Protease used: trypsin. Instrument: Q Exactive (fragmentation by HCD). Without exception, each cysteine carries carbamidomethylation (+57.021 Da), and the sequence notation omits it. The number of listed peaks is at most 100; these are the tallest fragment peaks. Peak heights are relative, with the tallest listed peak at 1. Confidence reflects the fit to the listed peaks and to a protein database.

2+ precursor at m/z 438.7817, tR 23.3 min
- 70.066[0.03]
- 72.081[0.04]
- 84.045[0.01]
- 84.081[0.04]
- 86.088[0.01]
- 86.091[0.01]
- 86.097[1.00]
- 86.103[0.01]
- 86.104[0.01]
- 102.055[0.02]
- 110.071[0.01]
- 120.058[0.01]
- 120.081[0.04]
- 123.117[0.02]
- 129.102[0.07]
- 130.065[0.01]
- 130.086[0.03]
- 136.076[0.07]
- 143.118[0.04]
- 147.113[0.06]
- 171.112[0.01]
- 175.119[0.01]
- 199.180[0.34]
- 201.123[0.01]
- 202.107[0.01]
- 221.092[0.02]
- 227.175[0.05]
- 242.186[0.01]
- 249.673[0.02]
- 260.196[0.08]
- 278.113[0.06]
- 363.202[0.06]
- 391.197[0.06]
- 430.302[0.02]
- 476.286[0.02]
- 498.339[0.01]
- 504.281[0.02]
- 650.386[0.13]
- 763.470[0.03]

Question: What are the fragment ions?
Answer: 84.081: imm(K-NH3), 86.097: imm(L/I), 129.102: y(1)-H2O, 130.086: y(1)-NH3, 136.076: imm(Y), 143.118: int. IG-CO, 147.113: y(1), 171.112: int. IG, 199.180: a(2), 221.092: int. GY, 227.175: b(2), 242.186: y(2)-H2O, 260.196: y(2), 278.113: int. GYG, 391.197: int. IGYG, 430.302: y(4), 476.286: a(5), 504.281: b(5), 650.386: y(6), 763.470: y(7)

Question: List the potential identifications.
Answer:
* LIGYGIIK (confidence 99%)

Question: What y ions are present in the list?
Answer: y1, y2, y4, y6 and y7.

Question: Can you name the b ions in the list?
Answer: b2 and b5.

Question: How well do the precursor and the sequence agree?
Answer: The error is +0.9 ppm, given a calculated m/z of 438.7813.